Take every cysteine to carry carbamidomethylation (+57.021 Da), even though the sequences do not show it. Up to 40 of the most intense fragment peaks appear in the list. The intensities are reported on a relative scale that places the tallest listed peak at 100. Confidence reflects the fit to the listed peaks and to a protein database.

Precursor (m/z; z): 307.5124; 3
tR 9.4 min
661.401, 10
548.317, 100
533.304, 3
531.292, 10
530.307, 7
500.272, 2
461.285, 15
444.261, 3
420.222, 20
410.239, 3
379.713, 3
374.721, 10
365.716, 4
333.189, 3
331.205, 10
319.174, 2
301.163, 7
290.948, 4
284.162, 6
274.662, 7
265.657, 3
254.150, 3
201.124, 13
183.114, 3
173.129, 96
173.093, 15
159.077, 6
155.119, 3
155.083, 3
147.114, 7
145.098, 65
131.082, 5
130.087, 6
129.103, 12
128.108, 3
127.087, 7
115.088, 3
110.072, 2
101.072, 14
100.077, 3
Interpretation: TASLSGRTK 0.99
Mass error: +7.2 ppm | Matched intensity: 84% | Protein: Ethylmalonyl-CoA decarboxylase (ECHDC1, Q9NTX5) | Residues the ladder does not order: G6-T8
What each peak is:
- 147.114: y1+
- 461.285: y4+
- 548.317: y5+
- 274.662: y5++
- 661.401: y6+
- 331.205: y6++
- 374.721: y7++
- 410.239: y8++
- 173.093: b2+
- 129.103: y1-H2O+
- 130.087: y1-NH3+
- 444.261: y4-NH3+
- 530.307: y5-H2O+
- 531.292: y5-NH3+
- 265.657: y5-H2O++
- 365.716: y7-H2O++
- 155.083: b2-H2O+
- 145.098: a2+
- 131.082: internal AS-CO
- 159.077: internal AS
- 173.129: internal SL-CO
- 183.114: internal SL-H2O
- 201.124: internal SL
- 301.163: internal SGR

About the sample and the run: Source organism: Homo sapiens. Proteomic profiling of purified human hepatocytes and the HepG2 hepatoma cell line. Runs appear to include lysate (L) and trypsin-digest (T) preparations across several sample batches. Sample conditions: method: Q Exactive, LC-MS/MS. The digestion used trypsin. Peptides were fragmented with HCD.